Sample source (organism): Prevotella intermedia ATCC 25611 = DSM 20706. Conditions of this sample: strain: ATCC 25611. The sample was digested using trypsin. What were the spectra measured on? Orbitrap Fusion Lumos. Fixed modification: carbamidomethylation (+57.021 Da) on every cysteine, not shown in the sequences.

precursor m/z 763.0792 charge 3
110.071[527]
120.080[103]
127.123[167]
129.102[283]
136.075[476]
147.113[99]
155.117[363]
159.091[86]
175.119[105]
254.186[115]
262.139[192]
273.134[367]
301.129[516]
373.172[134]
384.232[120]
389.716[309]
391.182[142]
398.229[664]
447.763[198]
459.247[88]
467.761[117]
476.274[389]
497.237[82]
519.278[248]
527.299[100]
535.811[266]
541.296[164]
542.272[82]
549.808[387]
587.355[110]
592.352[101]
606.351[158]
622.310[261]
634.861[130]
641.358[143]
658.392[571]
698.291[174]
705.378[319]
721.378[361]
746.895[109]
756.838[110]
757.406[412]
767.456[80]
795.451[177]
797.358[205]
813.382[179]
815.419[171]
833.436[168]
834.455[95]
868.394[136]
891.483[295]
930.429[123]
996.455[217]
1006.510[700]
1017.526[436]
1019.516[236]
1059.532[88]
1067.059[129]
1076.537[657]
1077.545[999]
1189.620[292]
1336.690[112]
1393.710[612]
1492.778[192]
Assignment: [Delta:H(2)C(2)]-KVSFVAHVGFLGWQSVKEDK
Confidence: probable
Calculated mass: 2286.2161 Da | Intensity explained: 60% | Backbone bonds with an ion: 16 of 19 | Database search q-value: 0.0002 | Neutral mass: 2286.216 Da | Stretches of unproven order: S3-V5, S15-V16
Annotated peaks: 110.071 (Imm-H) | 120.080 (Imm-F) | 127.123 (a1) | 129.102 (y1-H2O) | 147.113 (y1) | 155.117 (b1) | 159.091 (Imm-W) | 254.186 (b2) | 262.139 (y2) | 373.172 (y3-H2O) | 389.716 (b7-NH3^2) | 391.182 (y3) | 398.229 (b7^2) | 447.763 (b8^2) | 467.761 (b9-NH3^2) | 476.274 (b9^2) | 519.278 (y4) | 541.296 (b10-NH3^2) | 549.808 (b10^2) | 587.355 (b5) | 606.351 (b11^2) | 634.861 (b12^2) | 658.392 (b6) | 705.378 (y6) | 746.895 (y13^2) | 757.406 (prec-NH3^3) | 767.456 (a7) | 795.451 (b7) | 815.419 (y14^2) | 833.436 (y7) | 1017.526 (y18^2) | 1019.516 (y8) | 1067.059 (y19^2) | 1076.537 (y9) | 1189.620 (y10) | 1336.690 (y11) | 1393.710 (y12) | 1492.778 (y13)